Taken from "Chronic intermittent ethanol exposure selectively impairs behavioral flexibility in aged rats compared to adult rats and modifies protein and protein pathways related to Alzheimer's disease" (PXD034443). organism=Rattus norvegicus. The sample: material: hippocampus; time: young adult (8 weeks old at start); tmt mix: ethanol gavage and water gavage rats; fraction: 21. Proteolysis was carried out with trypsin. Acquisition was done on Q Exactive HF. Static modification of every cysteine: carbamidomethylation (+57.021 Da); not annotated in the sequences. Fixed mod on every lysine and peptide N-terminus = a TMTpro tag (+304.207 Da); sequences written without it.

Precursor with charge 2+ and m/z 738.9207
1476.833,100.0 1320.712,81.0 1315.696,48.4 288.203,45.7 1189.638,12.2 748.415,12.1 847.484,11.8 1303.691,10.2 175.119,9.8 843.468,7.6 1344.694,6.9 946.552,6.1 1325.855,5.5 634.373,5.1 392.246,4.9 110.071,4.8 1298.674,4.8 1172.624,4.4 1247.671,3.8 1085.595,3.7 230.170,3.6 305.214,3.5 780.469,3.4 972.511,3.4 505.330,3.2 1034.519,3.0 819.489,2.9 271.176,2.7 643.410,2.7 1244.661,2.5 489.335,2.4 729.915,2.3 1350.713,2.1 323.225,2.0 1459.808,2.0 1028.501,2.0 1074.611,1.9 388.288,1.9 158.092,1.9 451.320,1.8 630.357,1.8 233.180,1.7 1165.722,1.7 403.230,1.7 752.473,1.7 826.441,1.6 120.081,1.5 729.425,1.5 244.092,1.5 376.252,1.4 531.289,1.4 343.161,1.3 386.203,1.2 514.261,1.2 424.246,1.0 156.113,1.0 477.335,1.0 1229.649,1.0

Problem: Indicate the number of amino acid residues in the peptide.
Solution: Length: 10 residues.

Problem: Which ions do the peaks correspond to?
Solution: y1 at 175.119; y2 at 288.203; y3 at 403.230; y4 at 531.289; y5 at 630.357; y6 at 729.425; y7 at 843.468; y8 at 972.511; y9 at 1085.595; b1 at 392.246; b2 at 505.330; b3 at 634.373; b4 at 748.415; b5 at 847.484; b6 at 946.552; b7 at 1074.611; b8 at 1189.638; y1-NH3 at 158.092; y2-NH3 at 271.176; y3-NH3 at 386.203; y4-NH3 at 514.261; y7-NH3 at 826.441; a2 at 477.335; a5 at 819.489; precursor-H2O²⁺ at 729.915; precursor at 1476.833; internal ENV at 343.161; whole tag at 305.214

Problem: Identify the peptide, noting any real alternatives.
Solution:
* SIENVVQDLR	99%

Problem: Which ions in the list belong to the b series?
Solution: b1, b2, b3, b4, b5, b6, b7 and b8.

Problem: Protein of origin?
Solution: Tryptophan 5-hydroxylase 2 (Tph2, Q8CGU9), residues 457 to 466.

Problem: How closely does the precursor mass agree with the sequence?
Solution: m/z calculated: 738.9207. Resulting error: 0.0 ppm.

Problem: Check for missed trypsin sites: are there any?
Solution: Zero.